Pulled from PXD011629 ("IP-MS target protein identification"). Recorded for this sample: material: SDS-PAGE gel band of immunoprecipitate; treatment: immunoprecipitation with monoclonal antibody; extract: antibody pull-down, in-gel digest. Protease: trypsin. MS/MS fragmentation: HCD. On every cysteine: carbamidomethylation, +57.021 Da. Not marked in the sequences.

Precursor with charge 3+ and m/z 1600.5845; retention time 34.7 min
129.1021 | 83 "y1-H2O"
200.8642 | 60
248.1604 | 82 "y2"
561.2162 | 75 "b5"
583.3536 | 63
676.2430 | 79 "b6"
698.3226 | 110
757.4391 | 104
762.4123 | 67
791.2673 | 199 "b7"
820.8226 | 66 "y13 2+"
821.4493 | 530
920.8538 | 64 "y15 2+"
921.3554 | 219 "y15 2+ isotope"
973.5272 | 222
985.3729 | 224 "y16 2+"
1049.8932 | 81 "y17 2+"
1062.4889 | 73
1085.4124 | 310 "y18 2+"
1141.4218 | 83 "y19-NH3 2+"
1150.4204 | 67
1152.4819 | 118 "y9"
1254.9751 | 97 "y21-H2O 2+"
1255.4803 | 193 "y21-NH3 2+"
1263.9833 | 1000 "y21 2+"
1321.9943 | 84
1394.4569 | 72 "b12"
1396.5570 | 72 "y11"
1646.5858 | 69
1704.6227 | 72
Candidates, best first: {"DDSKDDDETEEDNNQDEYDPMEAEEAEDEEDDRDEEEMTK at M+1": "85%"}
Mods: none
Bonds covered: 13 of 39
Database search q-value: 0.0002
Precursor neutral mass: 4798.732 Da (M+1 peak)